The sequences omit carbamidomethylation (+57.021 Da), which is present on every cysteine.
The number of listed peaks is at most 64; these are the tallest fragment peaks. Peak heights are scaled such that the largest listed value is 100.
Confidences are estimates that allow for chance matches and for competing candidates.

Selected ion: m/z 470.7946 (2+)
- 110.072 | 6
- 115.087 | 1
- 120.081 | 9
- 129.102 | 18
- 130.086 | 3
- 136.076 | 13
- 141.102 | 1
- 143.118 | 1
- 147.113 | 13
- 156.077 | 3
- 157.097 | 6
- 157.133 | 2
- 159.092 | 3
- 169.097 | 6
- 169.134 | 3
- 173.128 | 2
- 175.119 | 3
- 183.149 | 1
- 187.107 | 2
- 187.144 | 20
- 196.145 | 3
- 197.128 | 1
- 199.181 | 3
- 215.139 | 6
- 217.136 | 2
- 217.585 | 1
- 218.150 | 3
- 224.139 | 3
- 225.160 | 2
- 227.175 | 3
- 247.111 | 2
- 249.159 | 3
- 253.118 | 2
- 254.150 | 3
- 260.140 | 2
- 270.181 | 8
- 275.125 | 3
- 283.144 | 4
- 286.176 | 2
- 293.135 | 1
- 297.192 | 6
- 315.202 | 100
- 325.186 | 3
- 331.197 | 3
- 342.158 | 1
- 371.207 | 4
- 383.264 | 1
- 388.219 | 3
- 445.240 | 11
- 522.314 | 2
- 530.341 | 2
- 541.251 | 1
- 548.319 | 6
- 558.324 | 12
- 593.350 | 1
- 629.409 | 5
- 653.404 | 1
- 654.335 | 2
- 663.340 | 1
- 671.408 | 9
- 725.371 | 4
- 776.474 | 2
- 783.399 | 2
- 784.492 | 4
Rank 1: GVILIGGPSK
Confidence: high, 99%
Also possible: none
Modified residues: none | Formula: C43H77N11O12 | Precursor error: -0.7 ppm | Matched intensity: 26% | From protein: mannose-1-phosphate guanylyltransferase (A0A0F7SLT4) | Location: 8-17 | Precursor neutral mass: 939.575 Da | Order not fixed by the main ion series: G1-V2, P8-S9
Peaks accounted for: 129.102 a2 | 147.113 y1 | 558.324 y6 | 445.240 y5 | 671.408 y7 | 270.181 b3 | 157.097 b2 | 784.492 y8 | 331.197 y3 | 130.086 y1-NH3 | 325.186 internal-IGGP | 388.219 y4 | 383.264 b4 | 653.404 y7-H2O

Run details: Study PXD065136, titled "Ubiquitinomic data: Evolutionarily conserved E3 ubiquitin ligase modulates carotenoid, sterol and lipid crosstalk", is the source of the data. Organism: Phaffia rhodozyma. Recorded for this sample: strain: CBS 6938; genotype: wild type; material: cells; time: 12 h culture; extract: K-ε-GG ubiquitin remnant peptide enrichment. Protein digestion was performed with trypsin. Mass spectrometer: Q Exactive HF-X. Fragmentation method: HCD.